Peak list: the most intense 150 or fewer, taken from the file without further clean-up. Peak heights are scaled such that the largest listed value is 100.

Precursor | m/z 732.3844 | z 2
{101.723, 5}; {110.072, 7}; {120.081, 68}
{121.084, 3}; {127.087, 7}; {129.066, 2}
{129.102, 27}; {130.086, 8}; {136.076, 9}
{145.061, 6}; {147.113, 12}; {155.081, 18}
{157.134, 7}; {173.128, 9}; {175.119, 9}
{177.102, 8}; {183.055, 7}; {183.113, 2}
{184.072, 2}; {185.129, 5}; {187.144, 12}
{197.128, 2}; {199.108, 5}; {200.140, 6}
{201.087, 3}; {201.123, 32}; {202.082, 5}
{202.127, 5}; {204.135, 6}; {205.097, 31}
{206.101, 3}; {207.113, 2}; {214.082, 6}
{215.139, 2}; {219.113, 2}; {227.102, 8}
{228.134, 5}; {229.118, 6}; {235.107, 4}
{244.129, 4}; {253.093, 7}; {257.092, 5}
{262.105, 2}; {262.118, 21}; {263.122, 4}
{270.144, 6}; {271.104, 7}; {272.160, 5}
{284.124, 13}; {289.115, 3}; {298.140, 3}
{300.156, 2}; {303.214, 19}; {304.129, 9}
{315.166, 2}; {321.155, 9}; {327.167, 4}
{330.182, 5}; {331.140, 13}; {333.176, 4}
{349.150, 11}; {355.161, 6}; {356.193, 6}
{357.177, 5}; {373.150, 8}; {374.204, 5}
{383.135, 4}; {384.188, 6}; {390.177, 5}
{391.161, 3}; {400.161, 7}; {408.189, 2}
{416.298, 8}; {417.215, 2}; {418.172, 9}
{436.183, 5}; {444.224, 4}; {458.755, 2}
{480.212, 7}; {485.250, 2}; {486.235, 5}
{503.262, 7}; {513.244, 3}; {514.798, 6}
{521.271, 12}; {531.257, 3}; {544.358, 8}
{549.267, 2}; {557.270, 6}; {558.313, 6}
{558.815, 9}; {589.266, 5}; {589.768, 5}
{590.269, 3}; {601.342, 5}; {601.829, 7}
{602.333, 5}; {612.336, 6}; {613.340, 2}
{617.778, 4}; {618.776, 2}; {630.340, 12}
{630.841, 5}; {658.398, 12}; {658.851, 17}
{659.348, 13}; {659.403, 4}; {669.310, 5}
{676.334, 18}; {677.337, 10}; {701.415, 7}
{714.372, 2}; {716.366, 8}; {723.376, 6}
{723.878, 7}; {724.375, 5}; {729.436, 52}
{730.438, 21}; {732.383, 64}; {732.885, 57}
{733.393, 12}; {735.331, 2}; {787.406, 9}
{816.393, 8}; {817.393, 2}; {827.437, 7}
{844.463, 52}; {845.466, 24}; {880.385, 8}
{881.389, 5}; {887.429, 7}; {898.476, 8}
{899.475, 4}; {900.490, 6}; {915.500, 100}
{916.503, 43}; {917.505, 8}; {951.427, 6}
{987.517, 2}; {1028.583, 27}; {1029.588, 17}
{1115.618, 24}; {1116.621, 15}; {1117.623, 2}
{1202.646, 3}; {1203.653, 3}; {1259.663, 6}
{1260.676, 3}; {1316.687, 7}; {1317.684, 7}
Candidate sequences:
#1 FGGSSLADANQIRK: high, 99%
Theoretical neutral mass: 1462.7528 Da
Precursor error: +1.0 ppm
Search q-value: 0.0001
Source protein: Aspartokinase (Cthe_1375, A3DF78)
Residues: 6-19
Species: Acetivibrio thermocellus
Neutral mass: 1462.754 Da
Stretches of unproven order: none
Ions assigned: 147.113 (y1); 303.214 (y2); 416.298 (y3); 544.358 (y4); 658.398 (y5); 729.436 (y6); 844.463 (y7); 915.500 (y8); 1028.583 (y9); 514.798 (y9^2+); 1115.618 (y10); 558.313 (y10^2+); 1202.646 (y11); 601.829 (y11^2+); 1259.663 (y12); 630.340 (y12^2+); 1316.687 (y13); 658.851 (y13^2+); 205.097 (b2); 262.118 (b3); 349.150 (b4); 436.183 (b5); 549.267 (b6); 735.331 (b8); 129.102 (y1-H2O); 130.086 (y1-NH3); 827.437 (y7-NH3); 898.476 (y8-NH3); 331.140 (b4-H2O); 418.172 (b5-H2O); 531.257 (b6-H2O); 177.102 (a2); 321.155 (a4); 408.189 (a5); 521.271 (a6); 723.376 (precursor-H2O^2+); 732.383 (precursor^2+); 145.061 (int. GS); 157.134 (int. LA-CO); 173.128 (int. SL-CO); 183.113 (int. SL-H2O); 184.072 (int. GGS-H2O); 185.129 (int. LA); 201.123 (int. SL); 202.082 (int. GGS); 272.160 (int. SLA); 289.115 (int. GGSS); 300.156 (int. LAD); 356.193 (int. NQI); 120.081 (imm(F)); 121.084 (imm(F) isotope); 202.127 (int. SL isotope); 206.101 (b2 isotope); 263.122 (b3 isotope); 602.333 (y11^2+ isotope); 630.841 (y12^2+ isotope); 659.348 (y13^2+ isotope); 659.403 (y5 isotope); 723.878 (precursor-H2O^2+ isotope); 724.375 (precursor-H2O^2+ 2nd isotope); 730.438 (y6 isotope); 732.885 (precursor^2+ isotope); 733.393 (precursor^2+ 2nd isotope); 845.466 (y7 isotope); 899.475 (y8-NH3 isotope); 916.503 (y8 isotope); 917.505 (y8 2nd isotope); 1029.588 (y9 isotope); 1116.621 (y10 isotope); 1117.623 (y10 2nd isotope); 1203.653 (y11 isotope); 1260.676 (y12 isotope); 1317.684 (y13 isotope)

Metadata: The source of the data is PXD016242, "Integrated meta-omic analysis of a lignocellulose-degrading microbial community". The sample: organism: SEM1b microbial consortium (Ruminiclostridium thermocellum, Coprothermobacter proteolyticus, Methanothermobacter thermautotrophicus and others); material: cells from culture; medium: spruce cellulose medium; time: 23 h. Digestion was done with trypsin. Precursors were fragmented using HCD; instrument: Q Exactive.